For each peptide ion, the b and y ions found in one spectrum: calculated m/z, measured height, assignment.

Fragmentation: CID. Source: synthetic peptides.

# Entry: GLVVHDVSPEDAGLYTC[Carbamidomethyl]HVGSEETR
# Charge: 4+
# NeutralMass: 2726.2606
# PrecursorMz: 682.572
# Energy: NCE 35
mz	RA	label
270.181	1	b3
276.167	7	y2
305.482	1	y8+++
311.146	1	y5++
311.171	1	b6++
339.656	1	y6++
358.826	1	y9+++
369.250	1	b4
389.190	1	y7++
392.509	1	y10+++
404.222	3	b8++
405.209	3	y3
446.863	1	y11+++
452.748	4	b9++
457.720	2	y8++
484.558	2	y12+++
503.565	3	y13+++
506.309	1	b5
517.269	11	b10++
527.244	3	y14+++
534.252	2	y4
537.735	13	y9++
565.586	4	y15+++
574.783	13	b11++
588.259	31	y10++
608.600	2	y16+++
610.301	42	b12++
621.284	4	y5
621.336	4	b6
638.812	17	b13++
640.951	99	y17+++
669.791	100	y11++
669.962	100	y18+++
678.305	1	y6
695.354	18	b14++
720.404	12	b7
726.333	24	y12++
741.327	1	y20+++
754.844	99	y13++
775.027	1	b22+++
776.886	14	b15++
777.374	14	y7
790.362	18	y14++
807.436	43	b8
827.410	9	b16++
847.876	31	y15++
851.724	1	b24+++
890.754	1	y24+++
904.489	1	b9
907.425	2	b17++
912.397	6	y16++
914.433	1	y8
960.923	17	y17++
975.954	1	b18++
1004.439	2	y18++
1033.531	4	b10
1053.974	1	y19++
1053.999	1	b20++
1074.463	1	y9
1111.487	1	y20++
1148.558	2	b11
1162.037	1	b22++
1175.511	1	y10
1180.016	1	y21++
1219.595	2	b12
1276.617	2	b13
1277.082	2	b24++
1279.085	1	y23++
1389.701	1	b14
1451.658	1	y12

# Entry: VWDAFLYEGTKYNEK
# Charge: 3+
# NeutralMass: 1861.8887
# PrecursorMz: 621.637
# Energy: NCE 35
mz	RA	label
276.155	1	y2
277.134	1	y4++
286.155	39	b2
341.182	1	y5++
390.198	1	y3
391.706	1	y6++
401.182	14	b3
420.217	3	y7++
472.219	7	b4
484.738	2	y8++
553.262	2	y4
566.269	13	y9++
655.824	1	b11++
681.357	1	y5
696.346	29	y11++
731.864	34	y12++
732.372	33	b6
737.356	1	b12++
782.404	1	y6
794.378	1	b13++
839.426	4	y7
858.899	1	b14++
882.417	100	y14++
895.435	1	b7
968.468	3	y8
1024.477	1	b8
1131.532	1	y9
1182.547	1	b10
1244.616	1	y10
1310.642	1	b11

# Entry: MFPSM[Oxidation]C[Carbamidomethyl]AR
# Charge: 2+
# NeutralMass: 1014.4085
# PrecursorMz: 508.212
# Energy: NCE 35
mz	RA	label
175.119	1	y1
246.156	1	y2
277.115	1	y4++
279.116	12	b2
320.631	1	y5++
369.157	100	y6++
376.169	1	b3
406.187	1	y3
442.691	4	y7++
463.201	1	b4
553.222	1	y4
610.236	1	b5
640.254	2	y5
737.307	47	y6
770.267	1	b6
841.304	1	b7
884.375	1	y7

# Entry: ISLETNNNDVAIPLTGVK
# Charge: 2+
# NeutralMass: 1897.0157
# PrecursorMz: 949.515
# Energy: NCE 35
mz	RA	label
303.203	1	y3
314.207	1	b3
404.250	3	y4
443.250	1	b4
449.292	1	y9++
517.334	1	y5
544.298	1	b5
614.387	100	y6
620.848	1	y12++
658.341	1	b6
677.870	1	y13++
727.471	13	y7
728.394	4	y14++
772.384	1	b7
792.915	1	y15++
798.508	16	y8
849.457	2	y16++
886.427	1	b8
892.973	1	y17++
897.577	4	y9
1001.453	2	b9
1012.604	4	y10
1100.522	3	b10
1126.647	4	y11
1171.559	5	b11
1240.690	5	y12
1284.643	24	b12
1354.733	5	y13
1381.696	1	b13
1455.780	5	y14
1494.780	1	b14
1584.823	1	y15
1595.828	1	b15
1652.849	1	b16
1697.907	1	y16
1751.917	1	b17

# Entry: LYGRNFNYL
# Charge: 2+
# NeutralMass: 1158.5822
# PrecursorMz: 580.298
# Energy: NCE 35
mz	RA	label
277.155	17	b2
295.165	54	y2
334.176	2	b3
376.198	1	b6++
409.208	6	y3
433.219	12	b7++
442.225	1	y7++
490.277	8	b4
514.751	100	b8++
523.756	30	y8++
556.277	4	y4
604.320	7	b5
670.320	2	y5
751.389	21	b6
826.421	3	y6
865.432	86	b7
883.442	74	y7
1028.495	7	b8
1046.505	6	y8

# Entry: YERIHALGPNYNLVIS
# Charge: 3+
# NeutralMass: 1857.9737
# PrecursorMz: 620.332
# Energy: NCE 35
mz	RA	label
219.134	15	y2
225.111	1	b3++
293.113	1	b2
318.202	1	y3
350.182	1	b5++
385.701	1	b6++
431.286	1	y4
442.243	2	b7++
449.214	1	b3
470.754	5	b8++
545.329	1	y5
562.298	2	b4
576.301	7	b10++
649.349	1	y12++
657.833	2	b11++
699.357	1	b5
708.393	1	y6
714.855	10	b12++
770.394	1	b6
771.397	30	b13++
783.941	1	y14++
848.462	1	y15++
877.473	100	b15++
883.478	1	b7
919.488	1	y8
940.500	1	b8
976.510	1	y9
1037.553	1	b9

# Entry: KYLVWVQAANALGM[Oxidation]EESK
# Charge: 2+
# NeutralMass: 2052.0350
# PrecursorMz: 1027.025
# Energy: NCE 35
mz	RA	label
292.166	1	b2
363.187	3	y3
405.250	10	b3
492.230	7	y4
504.318	30	b4
530.303	2	b9++
533.248	1	y10++
587.324	3	b10++
639.265	8	y5
679.385	1	b12++
682.330	3	y13++
690.397	37	b5
696.287	60	y6
707.896	2	b13++
775.369	4	y14++
781.413	5	b14++
789.466	76	b6
809.371	38	y7
824.904	6	y15++
845.935	5	b15++
880.408	34	y8
881.446	7	y16++
910.456	9	b16++
917.524	39	b7
953.972	16	b17++
962.977	41	y17++
988.561	48	b8
1059.599	39	b9
1065.488	65	y10
1136.525	73	y11
1173.641	23	b10
1244.679	34	b11
1264.584	100	y12
1357.763	77	b12
1363.652	87	y13
1414.784	11	b13
1549.732	97	y14
1561.820	12	b14
1648.800	37	y15
1690.862	7	b15
1761.884	11	y16
1819.905	14	b16
1906.937	3	b17
1924.947	6	y17